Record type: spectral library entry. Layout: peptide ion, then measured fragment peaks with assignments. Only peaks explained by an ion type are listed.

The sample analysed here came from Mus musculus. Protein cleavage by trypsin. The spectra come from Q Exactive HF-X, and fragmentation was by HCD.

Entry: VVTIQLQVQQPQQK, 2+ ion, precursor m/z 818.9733
129.10=269 y1-H2O
147.11=172 y1
171.15=280 a2
187.14=269 int(TI-CO)
199.14=360 b2
215.14=145 int(TI)
242.15=202 int(IQ)
282.18=397 b3-H2O
300.19=410 b3
343.20=206 int(TIQ)
354.18=142 int(QQP)
370.21=81 int(QLQ)
395.27=169 b4-H2O
413.27=70 b4
442.27=61 int(VTIQ)
483.25=72 y4-NH3
500.28=999 y4
541.34=79 b5
611.32=176 y5-NH3
628.34=94 y5
654.42=57 b6
739.38=128 y6-NH3
756.40=182 y6
855.47=243 y7
966.51=119 y8-NH3
983.53=243 y8
1096.61=256 y9
1207.65=113 y10-NH3
1224.67=200 y10
1337.76=43 y11
1438.80=52 y12
Posterior probability: 0.99

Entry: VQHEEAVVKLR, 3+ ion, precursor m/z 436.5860
101.07=363 imm. Q
110.07=572 imm. H
175.12=999 y1
288.20=156 y2
416.30=273 y3
515.36=315 y4
540.81=376 y9 2+
604.84=170 y10 2+
814.52=117 y7
943.56=123 y8
Posterior probability: 0.99

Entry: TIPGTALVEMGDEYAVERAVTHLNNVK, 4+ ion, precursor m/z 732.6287
201.12=151 int(VT)
215.14=346 b2
238.12=197 int(PGT-H2O)
256.13=430 int(PGT)
327.17=577 int(PGTA)
343.20=67 y3-NH3
360.23=59 y3
440.25=740 int(PGTAL)
474.27=179 y4
539.32=487 int(PGTALV)
576.33=56 y10 2+
587.35=172 y5
690.39=234 y12 2+
725.91=407 y13 2+
807.44=383 y14 2+
871.96=282 y15 2+
957.99=999 y17 2+
1023.51=672 y18 2+
1088.03=793 y19 2+
1137.57=565 y20 2+
1194.11=237 y21 2+
1229.64=92 y22 2+
1308.66=65 y24 2+
Posterior probability: 0.99